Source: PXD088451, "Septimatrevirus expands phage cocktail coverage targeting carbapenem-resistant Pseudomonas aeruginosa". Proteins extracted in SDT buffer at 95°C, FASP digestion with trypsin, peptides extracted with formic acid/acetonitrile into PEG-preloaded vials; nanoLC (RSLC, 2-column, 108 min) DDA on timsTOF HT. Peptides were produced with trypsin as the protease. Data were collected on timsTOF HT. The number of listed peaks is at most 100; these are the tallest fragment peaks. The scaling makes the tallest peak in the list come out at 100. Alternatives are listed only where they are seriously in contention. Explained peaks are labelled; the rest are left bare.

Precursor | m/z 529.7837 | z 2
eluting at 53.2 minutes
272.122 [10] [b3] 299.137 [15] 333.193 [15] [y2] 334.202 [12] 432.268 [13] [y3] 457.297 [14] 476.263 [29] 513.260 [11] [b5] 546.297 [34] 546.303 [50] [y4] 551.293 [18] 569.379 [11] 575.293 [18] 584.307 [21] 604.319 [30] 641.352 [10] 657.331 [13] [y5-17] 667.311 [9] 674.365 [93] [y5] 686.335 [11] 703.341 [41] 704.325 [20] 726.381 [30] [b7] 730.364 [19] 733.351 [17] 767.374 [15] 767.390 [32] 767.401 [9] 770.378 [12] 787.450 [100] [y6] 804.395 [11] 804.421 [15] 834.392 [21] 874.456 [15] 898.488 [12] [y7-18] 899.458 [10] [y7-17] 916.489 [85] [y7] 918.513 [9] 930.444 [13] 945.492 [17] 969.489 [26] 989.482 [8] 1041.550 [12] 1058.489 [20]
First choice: AAELQNVWK 99%
Mods: none | Elemental formula: C48H75N13O14 | Theoretical neutral mass: 1057.5556 Da | Precursor error: -2.6 ppm | Intensity explained: 44% | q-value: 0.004 | Specificity: one end was not made by the enzyme